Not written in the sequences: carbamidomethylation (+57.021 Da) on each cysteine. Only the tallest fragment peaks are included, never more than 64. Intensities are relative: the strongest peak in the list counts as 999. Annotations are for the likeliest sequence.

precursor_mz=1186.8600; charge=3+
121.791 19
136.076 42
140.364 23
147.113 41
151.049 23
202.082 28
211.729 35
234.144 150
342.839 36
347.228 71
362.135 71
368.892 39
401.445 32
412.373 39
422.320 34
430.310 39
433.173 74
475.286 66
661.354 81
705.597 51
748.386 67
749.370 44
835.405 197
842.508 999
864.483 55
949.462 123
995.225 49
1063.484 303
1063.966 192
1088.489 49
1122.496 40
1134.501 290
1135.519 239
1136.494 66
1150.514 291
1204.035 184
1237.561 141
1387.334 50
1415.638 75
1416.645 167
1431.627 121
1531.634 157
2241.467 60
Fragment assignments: y1 (147.113) | y2 (234.144) | y3 (347.228) | y4 (475.286) | y6 (661.354) | y7 (748.386) | y8 (835.405) | y9 (949.462) | y10 (1063.484) | y11 (1150.514) | y12 (1237.561) | y24^2 (1204.035) | b3-H2O (362.135) | b4-H2O (433.173) | b11-H2O (1134.501) | b14-H2O (1415.638) | b14-NH3 (1416.645) | int. NS (202.082) | imm. Y (136.076)
Call: Q(deam)SYAPAPHPMAPPSPSTNSSSNNSSNNSSGEQLSK
Confidence: 85%
Modifications: deamidation on Q1; Molecular formula: C145H224N44O59S; Monoisotopic mass: 3557.5601 Da; Precursor mass error: -0.5 ppm; Matched intensity: 50%; Bonds covered: 12 of 34

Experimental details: This one is from Homo sapiens. Proteolysis was carried out with trypsin. Acquired with HCD fragmentation.